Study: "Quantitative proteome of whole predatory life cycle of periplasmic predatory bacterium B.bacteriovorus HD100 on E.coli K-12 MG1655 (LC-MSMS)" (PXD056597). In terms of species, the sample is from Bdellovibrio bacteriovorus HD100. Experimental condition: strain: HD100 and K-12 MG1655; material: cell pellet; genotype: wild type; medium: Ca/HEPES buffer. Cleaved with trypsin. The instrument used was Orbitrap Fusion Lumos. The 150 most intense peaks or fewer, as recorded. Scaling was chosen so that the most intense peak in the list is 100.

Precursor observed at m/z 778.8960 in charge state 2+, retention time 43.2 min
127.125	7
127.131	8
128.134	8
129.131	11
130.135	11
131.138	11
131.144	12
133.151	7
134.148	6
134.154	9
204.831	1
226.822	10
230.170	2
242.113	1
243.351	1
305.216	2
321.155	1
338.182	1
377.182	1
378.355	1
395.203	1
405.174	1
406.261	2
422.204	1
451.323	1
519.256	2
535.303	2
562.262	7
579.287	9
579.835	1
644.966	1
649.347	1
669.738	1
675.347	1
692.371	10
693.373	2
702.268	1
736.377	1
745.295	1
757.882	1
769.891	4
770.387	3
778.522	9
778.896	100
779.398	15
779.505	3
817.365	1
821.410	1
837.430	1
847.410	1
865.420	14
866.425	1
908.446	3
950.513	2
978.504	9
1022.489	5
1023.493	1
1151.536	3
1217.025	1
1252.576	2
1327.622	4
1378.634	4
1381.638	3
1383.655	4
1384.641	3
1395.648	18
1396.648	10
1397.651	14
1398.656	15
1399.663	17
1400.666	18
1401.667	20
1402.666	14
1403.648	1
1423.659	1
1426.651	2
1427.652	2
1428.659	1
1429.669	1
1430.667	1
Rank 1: (+304.21)-TENSEIPSGYR (confidence 99%)
Modified residues: a TMTpro tag on the N-terminus; Formula: C60[13C]7H106N16[15N]2O24; Monoisotopic mass: 1555.7803 Da; Error: -1.8 ppm; Bonds covered: 8 of 10; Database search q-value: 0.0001; Protein match: Uncharacterized protein (Bd3505, Q6MHN5); Residues whose order the peaks leave open: P7-S8, Y10-R11
Identified fragments: 338.182 y2 +YR, 395.203 y3 +G, 579.287 y5 +PS, 692.371 y6 +I, 821.410 y7 +E, 908.446 y8 +S, 1022.489 y9 +N, 1151.536 y10 +E, 406.261 b1 +(+304.21)-T, 535.303 b2 +E, 649.347 b3 +N, 736.377 b4 +S, 865.420 b5 +E, 978.504 b6 +I, 321.155 y2-17, 562.262 y5-17, 675.347 y6-17, 847.410 b5-18, 837.430 a5, 950.513 a6, 769.891 p-18(2+), 778.896 p(2+), 242.113 int PSG, 405.174 int PSGY, 305.216 cleaved tag, 127.125 tag reporter, 127.131 tag reporter, 128.134 tag reporter, 129.131 tag reporter, 130.135 tag reporter, 131.138 tag reporter, 131.144 tag reporter, 133.151 tag reporter, 134.148 tag reporter, 134.154 tag reporter, 693.373 y6+i, 770.387 p-18(2+)+i, 779.398 p(2+)+i, 866.425 b5+i, 1023.493 y9+i